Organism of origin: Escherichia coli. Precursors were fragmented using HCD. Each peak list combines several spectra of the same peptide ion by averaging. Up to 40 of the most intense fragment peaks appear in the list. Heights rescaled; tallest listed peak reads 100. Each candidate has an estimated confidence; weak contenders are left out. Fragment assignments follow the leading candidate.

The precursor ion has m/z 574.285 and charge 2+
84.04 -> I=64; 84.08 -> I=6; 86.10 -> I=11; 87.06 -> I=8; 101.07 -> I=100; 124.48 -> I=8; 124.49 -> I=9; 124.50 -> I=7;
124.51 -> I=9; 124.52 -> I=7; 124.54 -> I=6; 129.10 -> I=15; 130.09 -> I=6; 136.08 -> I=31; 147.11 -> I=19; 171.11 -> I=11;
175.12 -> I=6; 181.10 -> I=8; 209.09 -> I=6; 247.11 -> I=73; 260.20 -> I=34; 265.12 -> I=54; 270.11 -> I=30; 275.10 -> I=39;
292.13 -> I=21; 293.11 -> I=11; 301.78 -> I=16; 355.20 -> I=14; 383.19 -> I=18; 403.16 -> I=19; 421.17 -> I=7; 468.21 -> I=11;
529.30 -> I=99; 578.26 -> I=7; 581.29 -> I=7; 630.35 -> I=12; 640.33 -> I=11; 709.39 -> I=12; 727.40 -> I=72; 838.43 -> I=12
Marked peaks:
101.07: imm. Q
529.30: y5
727.40: y7
84.04: imm. E-H2O
265.12: a2
275.10: b2-H2O
260.20: y2
136.08: imm. Y
270.11: int PGD
292.13: int YQ
147.11: y1
403.16: b3-H2O
383.19: int PGDI
129.10: y1-H2O
355.20: y7-H2O++
838.43: y8-NH3
630.35: y6
709.39: y7-H2O
86.10: imm. L/I
468.21: int PTPGD
293.11: b2
421.17: b3
581.29: int PTPGDI
84.08: imm. K-NH3
130.09: y1-NH3
Best hit: EYQPTPGDIK (99%)
Calculated mass: 1146.5557 Da; Intensity explained: 79%